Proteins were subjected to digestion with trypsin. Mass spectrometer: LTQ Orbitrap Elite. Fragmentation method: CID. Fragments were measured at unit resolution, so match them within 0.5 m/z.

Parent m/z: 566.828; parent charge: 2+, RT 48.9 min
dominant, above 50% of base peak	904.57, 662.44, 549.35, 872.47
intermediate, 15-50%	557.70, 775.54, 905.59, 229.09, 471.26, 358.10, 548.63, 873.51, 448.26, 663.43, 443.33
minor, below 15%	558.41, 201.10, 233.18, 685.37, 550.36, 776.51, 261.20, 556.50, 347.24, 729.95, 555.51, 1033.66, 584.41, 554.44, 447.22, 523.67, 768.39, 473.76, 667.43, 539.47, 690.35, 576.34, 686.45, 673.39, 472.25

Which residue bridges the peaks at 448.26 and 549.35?
The step is 101.09; threonine (T) has residue mass 101.05 and matches it.

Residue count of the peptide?
10 residues.

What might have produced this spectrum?
1. VEEILTTSLK, probability 0.99

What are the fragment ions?
  347.24 y3 +SLK
  448.26 y4 +T
  549.35 y5 +T
  662.44 y6 +L
  775.54 y7 +I
  904.57 y8 +E
  1033.66 y9 +E
  229.09 b2 +VE
  358.10 b3 +E
  471.26 b4 +I
  584.41 b5 +L
  685.37 b6 +T
  873.51 b8 +TS
  667.43 b6-H2O
  768.39 b7-H2O
  201.10 a2
  443.33 a4
  557.70 precursor-H2O²⁺
  472.25 b4+i
  550.36 y5+i
  663.43 y6+i
  686.45 b6+i
  776.51 y7+i
  905.59 y8+i

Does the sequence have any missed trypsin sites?
No missed sites.

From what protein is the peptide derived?
YhgE/Pip domain-containing protein (KRQ00_002799, A0A9P3YSC2), residues 459 to 468; the same sequence is also encoded elsewhere (other genes: 4).

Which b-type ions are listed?
b2, b3, b4, b5, b6 and b8.

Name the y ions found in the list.
y3, y4, y5, y6, y7, y8 and y9.